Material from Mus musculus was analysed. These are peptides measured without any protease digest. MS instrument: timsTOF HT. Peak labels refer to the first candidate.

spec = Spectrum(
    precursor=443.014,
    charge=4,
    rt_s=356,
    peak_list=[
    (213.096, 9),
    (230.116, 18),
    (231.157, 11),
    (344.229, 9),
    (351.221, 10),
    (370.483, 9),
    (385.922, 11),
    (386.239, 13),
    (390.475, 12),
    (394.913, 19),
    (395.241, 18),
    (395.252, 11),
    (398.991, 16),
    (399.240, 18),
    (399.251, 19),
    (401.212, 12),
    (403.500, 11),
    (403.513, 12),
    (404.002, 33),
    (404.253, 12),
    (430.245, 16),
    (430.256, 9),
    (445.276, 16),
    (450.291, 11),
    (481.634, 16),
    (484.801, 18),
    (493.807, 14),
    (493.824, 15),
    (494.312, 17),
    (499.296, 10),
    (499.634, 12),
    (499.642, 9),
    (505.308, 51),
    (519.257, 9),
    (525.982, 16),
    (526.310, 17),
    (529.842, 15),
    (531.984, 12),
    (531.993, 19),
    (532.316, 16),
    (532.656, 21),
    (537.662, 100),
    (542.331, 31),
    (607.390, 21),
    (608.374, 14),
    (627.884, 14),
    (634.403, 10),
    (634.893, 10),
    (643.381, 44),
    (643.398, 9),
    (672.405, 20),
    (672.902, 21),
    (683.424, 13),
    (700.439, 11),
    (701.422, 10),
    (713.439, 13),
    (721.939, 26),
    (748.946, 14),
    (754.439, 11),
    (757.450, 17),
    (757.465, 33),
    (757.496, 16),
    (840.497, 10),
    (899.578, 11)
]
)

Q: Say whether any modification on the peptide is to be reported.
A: No, none.

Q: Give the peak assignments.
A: y2+ = 230.116 | internal KSK = 344.229 | y7++ = 386.239 | y15++++ = 403.500 | internal TKSK = 445.276 | y8++ = 450.291 | y13+++ = 481.634 | y9-H2O++ = 484.801 | y9++ = 493.807 | y9++ M+1 = 494.312 | y14+++ = 505.308 | y15+++ = 537.662 | y5+ = 542.331 | y11++ = 608.374 | y6+ = 643.381 | y12++ = 672.405 | y12++ M+1 = 672.902 | y13-NH3++ = 713.439 | y13++ = 721.939 | y14-NH3++ = 748.946 | y7-NH3+ = 754.439 | y14++ = 757.450 | y8+ = 899.578

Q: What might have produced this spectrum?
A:
1. SAPAVQTKSKKTLAKPN	high